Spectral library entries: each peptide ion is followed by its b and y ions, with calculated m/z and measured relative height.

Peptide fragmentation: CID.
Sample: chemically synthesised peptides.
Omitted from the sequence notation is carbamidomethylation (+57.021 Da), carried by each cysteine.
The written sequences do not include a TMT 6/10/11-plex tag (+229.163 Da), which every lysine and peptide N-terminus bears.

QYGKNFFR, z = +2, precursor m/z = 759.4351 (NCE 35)
322.187|8 = y2; 358.229|64 = b1; 469.256|11 = y3; 470.782|13 = y5++; 499.293|50 = y6++
521.292|27 = b2; 525.311|22 = b5++; 578.314|11 = b3; 580.824|28 = y7++; 583.299|18 = y4
598.845|50 = b6++; 672.379|100 = b7++; 935.571|19 = b4; 940.557|3 = y5; 997.578|61 = y6
1049.614|16 = b5; 1160.641|66 = y7; 1196.683|23 = b6; 1343.751|58 = b7

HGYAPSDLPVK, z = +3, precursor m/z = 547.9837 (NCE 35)
286.702|41 = y3++; 329.679|1 = b4++; 343.244|7 = y4++; 367.229|1 = b1; 376.276|17 = y1
421.722|2 = b6++; 444.274|14 = y6++; 475.344|12 = y2; 479.235|75 = b7++; 492.800|14 = y7++
528.319|6 = y8++; 535.777|81 = b8++; 572.397|100 = y3; 584.303|10 = b9++; 587.314|2 = b3
633.838|7 = b10++; 658.351|14 = b4; 685.481|4 = y4; 800.508|2 = y5; 842.436|1 = b6
957.463|3 = b7; 1070.547|13 = b8

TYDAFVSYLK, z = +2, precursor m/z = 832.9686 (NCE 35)
331.218|8 = b1; 376.276|20 = y1; 489.360|15 = y2; 494.281|7 = b2; 609.308|100 = b3
652.423|17 = y3; 680.345|29 = b4; 739.455|43 = y4; 838.524|11 = y5; 926.482|24 = b6
985.592|18 = y6; 1013.514|10 = b7; 1056.629|70 = y7; 1171.656|10 = y8; 1176.578|5 = b8
1289.661|11 = b9; 1334.719|9 = y9

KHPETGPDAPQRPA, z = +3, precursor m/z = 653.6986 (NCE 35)
294.218|3 = b1++; 343.209|1 = y3; 362.747|20 = b2++; 411.274|2 = b3++; 454.733|1 = y9++
471.267|1 = y4; 475.795|36 = b4++; 505.257|1 = y10++; 526.319|11 = b5++; 554.829|14 = b6++
568.320|10 = y5; 569.778|4 = y11++; 587.428|12 = b1; 603.356|3 = b7++; 618.304|17 = y12++
639.357|100 = y6; 660.869|60 = b8++; 686.834|2 = y13++; 696.388|23 = b9++; 724.487|25 = b2
754.384|1 = y7; 808.943|5 = b11++; 851.437|7 = y8; 908.458|7 = y9; 1009.506|12 = y10
1235.601|8 = y12

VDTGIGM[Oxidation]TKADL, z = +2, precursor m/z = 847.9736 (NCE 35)
329.239|5 = b1; 444.266|25 = b2; 545.313|4 = b3; 602.335|6 = b4; 675.424|6 = y4
683.858|1 = y11++; 689.394|8 = b9++; 715.419|14 = b5; 724.913|11 = b10++; 772.440|7 = b6
776.472|5 = y5; 782.426|100 = b11++; 919.476|1 = b7; 923.507|2 = y6; 980.528|7 = y7
1020.523|2 = b8; 1093.612|1 = y8; 1150.634|4 = y9; 1251.682|17 = y10; 1366.708|5 = y11

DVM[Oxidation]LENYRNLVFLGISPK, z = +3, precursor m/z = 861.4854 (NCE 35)
345.197|20 = b1; 376.276|40 = y1; 473.328|100 = y2; 560.361|60 = y3; 673.445|20 = y4
730.466|80 = y5; 747.385|20 = b10++; 796.919|60 = b11++; 833.428|20 = b5; 843.550|40 = y6
870.453|40 = b12++; 875.514|40 = y13++; 926.995|60 = b13++; 955.506|60 = b14++; 990.619|40 = y7
1012.048|60 = b15++; 1055.564|60 = b16++

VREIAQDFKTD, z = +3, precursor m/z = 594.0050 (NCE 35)
235.092|3 = y2; 243.174|4 = b2++; 307.695|8 = b3++; 329.239|2 = b1; 364.237|4 = b4++
399.755|5 = b5++; 463.785|24 = b6++; 485.340|10 = b2; 521.298|100 = b7++; 527.274|2 = y7++
583.816|3 = y8++; 614.382|1 = b3; 726.388|3 = y10++; 727.466|4 = b4; 739.419|59 = y4
773.461|10 = b9++; 798.503|4 = b5; 854.446|14 = y5; 926.562|3 = b6; 982.504|2 = y6
1041.589|8 = b7; 1053.541|2 = y7; 1166.625|2 = y8; 1188.657|2 = b8

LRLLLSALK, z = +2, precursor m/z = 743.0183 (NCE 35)
343.254|28 = b1; 376.276|100 = y1; 419.807|2 = b5++; 437.302|2 = y6++; 463.323|3 = b6++
489.360|43 = y2; 493.844|4 = y7++; 498.842|10 = b7++; 499.355|40 = b2; 555.384|7 = b8++
560.397|31 = y3; 571.895|15 = y8++; 612.439|23 = b3; 647.429|83 = y4; 725.523|84 = b4
760.513|44 = y5; 838.608|27 = b5; 873.597|47 = y6; 925.640|15 = b6; 986.681|76 = y7
996.677|29 = b7; 1109.761|56 = b8; 1142.782|12 = y8

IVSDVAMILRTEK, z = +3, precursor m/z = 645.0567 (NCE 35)
253.163|1 = y2++; 343.254|30 = b1; 376.276|30 = y1; 381.737|2 = y4++; 438.279|5 = y5++
442.323|16 = b2; 494.821|6 = y6++; 505.318|14 = y2; 529.355|11 = b3; 560.341|6 = y7++
595.860|17 = y8++; 606.366|37 = y3; 664.402|13 = b10++; 702.908|8 = y10++; 714.926|8 = b11++
743.450|12 = b5; 746.424|36 = y11++; 762.467|2 = y4; 779.447|30 = b12++; 795.958|100 = y12++
814.487|28 = b6; 875.551|11 = y5; 945.528|24 = b7; 988.635|2 = y6; 1058.612|6 = b8
1119.676|2 = y7; 1171.696|2 = b9; 1190.713|1 = y8

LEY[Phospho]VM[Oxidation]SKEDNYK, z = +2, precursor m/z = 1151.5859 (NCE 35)
343.254|2 = b1; 376.276|11 = y1; 472.297|8 = b2; 539.339|7 = y2; 653.382|100 = y3
715.327|9 = b3; 767.885|2 = b8++; 768.409|13 = y4; 814.395|7 = b4; 882.420|5 = b10++
897.452|16 = y5; 915.941|2 = y10++; 961.430|11 = b5; 963.952|2 = b11++; 980.462|5 = y11++
1048.462|4 = b6; 1254.709|8 = y6; 1341.741|16 = y7; 1405.720|5 = b7; 1488.777|10 = y8
1534.763|9 = b8; 1587.845|5 = y9; 1649.790|60 = b9; 1763.833|4 = b10; 1830.875|6 = y10
1926.896|6 = b11

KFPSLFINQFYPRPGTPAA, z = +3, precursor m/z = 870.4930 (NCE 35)
258.145|1 = y3; 294.218|1 = b1++; 367.752|3 = b2++; 416.214|1 = y5; 459.794|12 = b4++
513.267|3 = y6; 516.336|29 = b5++; 587.428|6 = b1; 589.871|47 = b6++; 646.413|24 = b7++
669.368|4 = y7; 703.434|42 = b8++; 716.373|1 = y13++; 734.497|8 = b2; 766.421|74 = y8
767.463|100 = b9++; 789.907|1 = y14++; 831.549|5 = b3; 840.997|84 = b10++; 918.581|2 = b4
922.529|45 = b11++; 929.484|42 = y9; 971.056|2 = b12++; 1012.025|1 = y18++; 1031.665|8 = b5
1049.106|20 = b13++; 1076.552|34 = y10; 1126.143|2 = b15++; 1176.667|25 = b16++; 1178.734|11 = b6
1204.611|10 = y11; 1291.818|8 = b7; 1318.654|21 = y12; 1405.861|3 = b8; 1431.738|5 = y13
1578.806|3 = y14; 1875.975|1 = y17